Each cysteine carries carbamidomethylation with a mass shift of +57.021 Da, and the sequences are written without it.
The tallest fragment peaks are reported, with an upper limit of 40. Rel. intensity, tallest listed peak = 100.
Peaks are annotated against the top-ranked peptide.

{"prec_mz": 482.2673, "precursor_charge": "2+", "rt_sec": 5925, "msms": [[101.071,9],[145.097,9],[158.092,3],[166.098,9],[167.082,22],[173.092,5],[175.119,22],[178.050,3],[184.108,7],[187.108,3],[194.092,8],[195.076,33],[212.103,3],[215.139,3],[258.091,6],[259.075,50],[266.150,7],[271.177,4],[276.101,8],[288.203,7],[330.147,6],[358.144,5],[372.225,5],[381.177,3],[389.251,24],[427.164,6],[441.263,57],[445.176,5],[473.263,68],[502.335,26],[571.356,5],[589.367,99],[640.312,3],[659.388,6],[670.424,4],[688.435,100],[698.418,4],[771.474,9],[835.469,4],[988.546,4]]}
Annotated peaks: 101.07 (a1); 158.09 (y1-NH3); 175.12 (y1); 187.11 (internal-VS); 212.10 (b2-CH4SO); 215.14 (internal-LT); 258.09 (b2-H2O); 259.08 (b2-NH3); 271.18 (y2-NH3); 276.10 (b2); 288.20 (y2); 358.14 (b3-NH3); 372.23 (y3-NH3); 389.25 (y3); 445.18 (b4-NH3); 473.26 (precursor-H2O 2+); 502.34 (y4); 571.36 (y5-H2O); 589.37 (y5); 670.42 (y6-H2O); 688.44 (y6); 771.47 (y7-CH4SO); 835.47 (y7)
Call: QM[Oxidation]VSLTLR
Assignment confidence: confident
PTMs: oxidation on M2 | Precursor error: -1.9 ppm | Explained intensity: 71% | Bonds covered: 7 of 7 | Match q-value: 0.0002 | Source protein: Prohibitin-1 (PHB1, P40961) | Position in protein: 88-95 | Organism: Saccharomyces cerevisiae | Termini: one end was not made by the enzyme | Order not shown by the fragments: none

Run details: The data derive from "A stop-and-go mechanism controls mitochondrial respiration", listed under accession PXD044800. This sample is of Saccharomyces cerevisiae origin. Sample details: material: mitochondria. Digestion enzyme: trypsin. Measurements were performed with Orbitrap Exploris 480 as the instrument.